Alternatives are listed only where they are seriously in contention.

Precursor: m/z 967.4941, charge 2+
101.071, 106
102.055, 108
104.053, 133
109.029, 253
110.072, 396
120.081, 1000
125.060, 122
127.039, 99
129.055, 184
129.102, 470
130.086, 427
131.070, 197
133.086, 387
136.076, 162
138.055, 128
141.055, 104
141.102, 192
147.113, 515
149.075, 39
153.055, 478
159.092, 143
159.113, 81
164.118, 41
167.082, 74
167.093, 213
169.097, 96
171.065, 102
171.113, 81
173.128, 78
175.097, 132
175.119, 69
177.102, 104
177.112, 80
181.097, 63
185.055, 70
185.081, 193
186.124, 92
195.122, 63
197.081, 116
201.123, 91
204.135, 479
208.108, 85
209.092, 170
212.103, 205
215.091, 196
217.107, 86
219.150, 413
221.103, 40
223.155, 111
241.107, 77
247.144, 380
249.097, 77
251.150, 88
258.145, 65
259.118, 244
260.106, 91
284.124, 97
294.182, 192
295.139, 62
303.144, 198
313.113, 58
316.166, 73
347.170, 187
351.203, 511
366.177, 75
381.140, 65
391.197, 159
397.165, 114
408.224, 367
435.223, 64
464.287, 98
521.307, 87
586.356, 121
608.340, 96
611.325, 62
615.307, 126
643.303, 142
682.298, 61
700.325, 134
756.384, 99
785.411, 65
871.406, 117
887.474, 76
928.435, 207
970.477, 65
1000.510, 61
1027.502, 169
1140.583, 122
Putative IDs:
* VFMQHID(cam)VLENSLGFK (55%)
* VFMQH(cam)IDVLENSLGFK (10%)
Precursor neutral mass: 1932.974 Da
Marked peaks under the best match: 120.081 [imm(F)] | 147.113 [y1] | 351.203 [y3] | 129.102 [y1-H2O] | 130.086 [y1-NH3] | 219.150 [a2] | 110.072 [imm(H)] | 247.144 [b2] | 928.435 [b7] | 294.182 [y2] | 1027.502 [b8] | 643.303 [b5] | 104.053 [imm(M)] | 615.307 [a5] | 1140.583 [b9] | 397.165 [int. MQH] | 102.055 [imm(E)] | 101.071 [imm(Q)] | 756.384 [b6] | 464.287 [y4] | 258.145 [int. SLG]

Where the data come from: Taxon: Rattus norvegicus. Sample details: method: nanoLC-MS/MS, data-dependent acquisition, label-free. Protease used: trypsin.